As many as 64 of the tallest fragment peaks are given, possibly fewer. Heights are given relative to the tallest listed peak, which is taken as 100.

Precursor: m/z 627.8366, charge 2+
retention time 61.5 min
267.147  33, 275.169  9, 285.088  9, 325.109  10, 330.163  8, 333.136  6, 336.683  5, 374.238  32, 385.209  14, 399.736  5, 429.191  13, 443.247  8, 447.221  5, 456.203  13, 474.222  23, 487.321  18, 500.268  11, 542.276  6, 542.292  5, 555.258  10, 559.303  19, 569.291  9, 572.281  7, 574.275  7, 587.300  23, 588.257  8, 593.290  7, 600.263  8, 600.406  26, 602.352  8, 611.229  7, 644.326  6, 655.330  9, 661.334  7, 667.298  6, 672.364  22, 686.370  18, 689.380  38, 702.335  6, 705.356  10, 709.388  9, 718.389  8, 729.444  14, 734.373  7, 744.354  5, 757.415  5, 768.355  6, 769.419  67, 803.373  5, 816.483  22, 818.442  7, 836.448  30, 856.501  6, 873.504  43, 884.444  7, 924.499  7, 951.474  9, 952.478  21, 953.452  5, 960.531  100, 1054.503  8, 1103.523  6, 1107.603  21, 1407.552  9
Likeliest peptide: FFSGSELIVAGK - 0.99
PTMs: none
Elemental formula: C59H91N13O17
Calculated monoisotopic mass: 1253.6656 Da
Cleavages seen: 9 of 11
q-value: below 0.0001
Measured neutral mass: 1253.659 Da
Fragment assignments: a2 = 267.147, y3 = 275.169, int. SEL = 330.163, y4 = 374.238, y8-H2O²⁺ = 399.736, int. SELI = 443.247, y5 = 487.321, y6 = 600.406, y7 = 729.444, b7 = 768.355, y8 = 816.483, y9 = 873.504, y10 = 960.531, y11 = 1107.603

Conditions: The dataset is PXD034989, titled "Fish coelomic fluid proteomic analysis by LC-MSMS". Proteins were proteolysed with trypsin. What were the spectra measured on? timsTOF Pro.